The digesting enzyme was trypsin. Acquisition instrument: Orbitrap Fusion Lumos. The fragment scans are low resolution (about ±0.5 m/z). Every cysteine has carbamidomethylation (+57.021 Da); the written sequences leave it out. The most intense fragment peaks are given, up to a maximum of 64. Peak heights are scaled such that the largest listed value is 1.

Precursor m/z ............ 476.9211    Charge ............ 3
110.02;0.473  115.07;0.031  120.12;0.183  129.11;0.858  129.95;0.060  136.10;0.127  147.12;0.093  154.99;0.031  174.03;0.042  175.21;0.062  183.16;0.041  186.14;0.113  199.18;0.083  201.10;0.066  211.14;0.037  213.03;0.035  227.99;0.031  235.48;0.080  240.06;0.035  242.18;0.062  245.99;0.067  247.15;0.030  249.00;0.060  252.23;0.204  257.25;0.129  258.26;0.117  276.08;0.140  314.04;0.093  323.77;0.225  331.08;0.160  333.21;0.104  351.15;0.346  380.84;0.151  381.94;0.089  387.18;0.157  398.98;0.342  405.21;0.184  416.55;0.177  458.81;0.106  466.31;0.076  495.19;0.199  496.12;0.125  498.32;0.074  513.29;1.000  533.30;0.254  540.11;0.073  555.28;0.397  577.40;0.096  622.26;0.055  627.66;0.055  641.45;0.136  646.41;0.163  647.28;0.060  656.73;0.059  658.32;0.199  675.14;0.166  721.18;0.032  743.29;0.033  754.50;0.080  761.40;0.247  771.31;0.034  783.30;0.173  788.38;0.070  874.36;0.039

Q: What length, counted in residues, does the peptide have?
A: Residue count: 12.

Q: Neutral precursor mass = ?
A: 1427.741 Da [(m/z − 1.00728) × 3].

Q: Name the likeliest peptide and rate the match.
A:
- HNVFGLDLKEEK | 99%

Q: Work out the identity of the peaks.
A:
m/z 110.02: imm H
m/z 120.12: imm F
m/z 129.11: y1-H2O
m/z 147.12: y1
m/z 252.23: b2
m/z 276.08: y2
m/z 323.77: y5++
m/z 333.21: b3-H2O
m/z 351.15: b3
m/z 387.18: y3-H2O
m/z 405.21: y3
m/z 466.31: y8++
m/z 498.32: b4
m/z 533.30: y4
m/z 555.28: b5
m/z 577.40: b10++
m/z 646.41: y5
m/z 647.28: y5 isotope
m/z 761.40: y6
m/z 783.30: b7
m/z 874.36: y7

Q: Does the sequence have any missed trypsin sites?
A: 1 skipped, after K9.

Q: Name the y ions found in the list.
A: y1, y2, y3, y4, y5, y6, y7 and y8.

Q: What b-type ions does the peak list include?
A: b2, b3, b4, b5, b7 and b10.